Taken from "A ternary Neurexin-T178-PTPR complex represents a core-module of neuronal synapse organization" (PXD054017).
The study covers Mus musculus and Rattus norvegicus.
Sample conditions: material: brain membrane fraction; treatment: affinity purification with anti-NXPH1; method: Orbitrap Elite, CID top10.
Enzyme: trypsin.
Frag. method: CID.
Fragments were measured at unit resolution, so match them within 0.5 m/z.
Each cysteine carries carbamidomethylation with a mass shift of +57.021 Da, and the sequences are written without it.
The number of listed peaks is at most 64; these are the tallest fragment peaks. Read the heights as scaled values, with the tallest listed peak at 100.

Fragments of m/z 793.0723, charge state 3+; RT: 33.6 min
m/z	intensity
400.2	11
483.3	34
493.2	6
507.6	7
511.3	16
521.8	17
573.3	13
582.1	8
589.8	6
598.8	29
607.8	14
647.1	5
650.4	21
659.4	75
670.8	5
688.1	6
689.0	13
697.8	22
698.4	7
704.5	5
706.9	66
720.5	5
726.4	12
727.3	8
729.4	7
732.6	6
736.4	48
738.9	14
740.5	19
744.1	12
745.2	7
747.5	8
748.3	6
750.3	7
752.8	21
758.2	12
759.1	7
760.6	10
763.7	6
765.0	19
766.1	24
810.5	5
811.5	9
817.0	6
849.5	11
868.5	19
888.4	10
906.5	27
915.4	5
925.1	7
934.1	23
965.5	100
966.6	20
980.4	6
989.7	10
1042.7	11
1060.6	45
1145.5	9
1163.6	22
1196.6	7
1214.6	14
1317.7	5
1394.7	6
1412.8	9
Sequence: EAGPRPPGSGPGPGPTPGAKT[Dehydrated]EPGAR (0.65); else EAGPRPPGSGPGPGPTPGAKTE[Dehydrated]PGAR (0.20)
From protein: Protein bassoon (Bsn, O88737) | Protein positions: 392-417 | Organism: Mus musculus | Precursor neutral mass: 2376.195 Da
Annotation for the leading candidate:
y4: 400.2
y10 2+ or a5: 483.3
b5: 511.3
b14-H2O 2+: 598.8
b14 2+: 607.8
y14-H2O 2+: 650.4
y14 2+: 659.4
y15 2+: 688.1
b16 2+: 706.9
y24 3+: 726.4
y16 2+: 736.4
y7: 740.5
y17 2+: 765.0
b19-H2O 2+: 810.5
y8: 811.5
b9: 849.5
y9: 868.5
b10-H2O: 888.4
b10: 906.5
y21 2+: 934.1
y10: 965.5
y10 M+1: 966.6
b22 2+: 989.7
b12 or y23 2+: 1060.6
y12-H2O: 1145.5
y12: 1163.6
b14-H2O: 1196.6
b14: 1214.6
y14: 1317.7
b16-H2O: 1394.7
b16: 1412.8